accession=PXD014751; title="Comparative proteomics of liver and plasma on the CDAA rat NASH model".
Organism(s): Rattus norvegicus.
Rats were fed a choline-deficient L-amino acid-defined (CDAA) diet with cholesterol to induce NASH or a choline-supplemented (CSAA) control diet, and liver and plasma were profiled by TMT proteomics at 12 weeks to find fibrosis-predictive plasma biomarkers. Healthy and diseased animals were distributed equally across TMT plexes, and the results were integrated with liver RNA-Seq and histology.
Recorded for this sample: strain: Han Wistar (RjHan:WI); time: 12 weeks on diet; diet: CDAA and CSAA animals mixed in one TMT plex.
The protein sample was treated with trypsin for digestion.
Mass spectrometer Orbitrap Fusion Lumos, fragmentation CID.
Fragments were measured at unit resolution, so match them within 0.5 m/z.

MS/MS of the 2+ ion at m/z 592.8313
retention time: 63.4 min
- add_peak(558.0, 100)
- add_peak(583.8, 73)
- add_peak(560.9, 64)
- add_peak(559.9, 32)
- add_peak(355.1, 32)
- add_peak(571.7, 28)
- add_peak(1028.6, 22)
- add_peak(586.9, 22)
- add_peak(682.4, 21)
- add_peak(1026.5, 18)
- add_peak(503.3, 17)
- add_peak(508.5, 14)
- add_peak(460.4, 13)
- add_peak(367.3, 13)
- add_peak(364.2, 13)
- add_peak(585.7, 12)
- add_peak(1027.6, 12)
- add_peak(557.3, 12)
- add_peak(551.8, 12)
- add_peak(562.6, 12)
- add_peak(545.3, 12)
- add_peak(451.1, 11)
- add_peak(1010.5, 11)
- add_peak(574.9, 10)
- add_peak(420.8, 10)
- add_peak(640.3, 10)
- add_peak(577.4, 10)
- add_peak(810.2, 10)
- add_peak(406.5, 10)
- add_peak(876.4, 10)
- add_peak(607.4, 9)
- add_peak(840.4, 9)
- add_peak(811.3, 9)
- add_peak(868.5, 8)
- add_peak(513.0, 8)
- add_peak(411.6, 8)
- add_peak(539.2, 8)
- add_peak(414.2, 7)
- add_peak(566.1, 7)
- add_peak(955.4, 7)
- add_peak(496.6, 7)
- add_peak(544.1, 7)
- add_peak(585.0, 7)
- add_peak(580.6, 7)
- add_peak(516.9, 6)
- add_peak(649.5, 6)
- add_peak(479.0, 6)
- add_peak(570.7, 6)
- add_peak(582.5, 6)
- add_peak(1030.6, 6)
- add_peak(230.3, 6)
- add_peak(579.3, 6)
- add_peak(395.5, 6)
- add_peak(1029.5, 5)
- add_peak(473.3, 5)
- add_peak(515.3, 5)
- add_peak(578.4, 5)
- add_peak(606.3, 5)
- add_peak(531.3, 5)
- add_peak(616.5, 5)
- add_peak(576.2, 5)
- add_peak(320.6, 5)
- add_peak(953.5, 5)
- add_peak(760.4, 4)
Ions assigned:
  364.2 b5^2
  406.5 y7^2
  420.8 b6^2
  503.3 b3
  545.3 y5
  583.8 p-H2O^2
  640.3 b4
  682.4 y6
  840.4 b6
  868.5 y8
  953.5 b7
  1010.5 b8
Top hit: [TMT6plex]-SGEHSIIGR
Certainty: confident, 99%
Matched intensity: 23%
Backbone bonds with an ion: 8 of 8
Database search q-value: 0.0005
Neutral mass: 1183.648 Da
Peptide ends: one end was not made by the enzyme